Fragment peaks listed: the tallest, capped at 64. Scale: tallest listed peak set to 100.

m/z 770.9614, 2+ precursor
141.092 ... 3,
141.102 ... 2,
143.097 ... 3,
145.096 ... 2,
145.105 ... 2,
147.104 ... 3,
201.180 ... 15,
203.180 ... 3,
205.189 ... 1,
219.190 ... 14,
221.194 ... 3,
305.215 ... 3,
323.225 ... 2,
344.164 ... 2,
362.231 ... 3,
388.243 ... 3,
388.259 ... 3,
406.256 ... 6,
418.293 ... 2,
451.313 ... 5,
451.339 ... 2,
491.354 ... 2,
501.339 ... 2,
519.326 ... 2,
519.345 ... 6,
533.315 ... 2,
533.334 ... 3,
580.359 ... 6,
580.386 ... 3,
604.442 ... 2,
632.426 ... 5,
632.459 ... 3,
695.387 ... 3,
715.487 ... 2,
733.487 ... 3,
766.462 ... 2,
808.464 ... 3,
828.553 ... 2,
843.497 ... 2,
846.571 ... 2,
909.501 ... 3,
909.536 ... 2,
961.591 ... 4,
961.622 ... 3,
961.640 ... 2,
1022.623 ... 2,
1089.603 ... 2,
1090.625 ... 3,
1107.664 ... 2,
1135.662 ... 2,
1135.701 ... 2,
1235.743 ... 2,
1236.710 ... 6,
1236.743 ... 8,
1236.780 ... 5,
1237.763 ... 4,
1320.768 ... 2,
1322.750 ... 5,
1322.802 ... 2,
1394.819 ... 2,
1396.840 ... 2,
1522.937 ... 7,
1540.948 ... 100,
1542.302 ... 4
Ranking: {"[iTRAQ8plex]-TLLTLDEK[iTRAQ8plex]": "99%"}
Modifications: an iTRAQ 8-plex tag on the N-terminus and an iTRAQ 8-plex tag on K8
Chemical formula: C55[13C]14H121N15[15N]2O21
Intensity explained: 52%
Cleavages seen: 7 of 7
Observed mass: 1539.908 Da
Order not shown by the fragments: none
Peaks accounted for:
- tag ion, 305.215
- b1, 406.256
- y1, 451.313
- a2, 491.354
- b2-H2O, 501.339
- b2, 519.345
- y2, 580.359
- a3, 604.442
- b3, 632.426
- y3, 695.387
- b4, 733.487
- y4, 808.464
- b5-H2O, 828.553
- b5, 846.571
- y5, 909.536
- b6, 961.591
- y6, 1022.623
- b7, 1090.625
- y7, 1135.701
- precursor, 1540.948

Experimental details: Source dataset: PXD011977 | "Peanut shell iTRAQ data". Source species: Arachis hypogaea. Sample details: run type: fraction series; material: shell; extract: high-pH reversed-phase peptide fraction; itraq channels: mixed treatment conditions. Proteolysis was carried out with trypsin. Measurements were performed with TripleTOF 5600 as the instrument.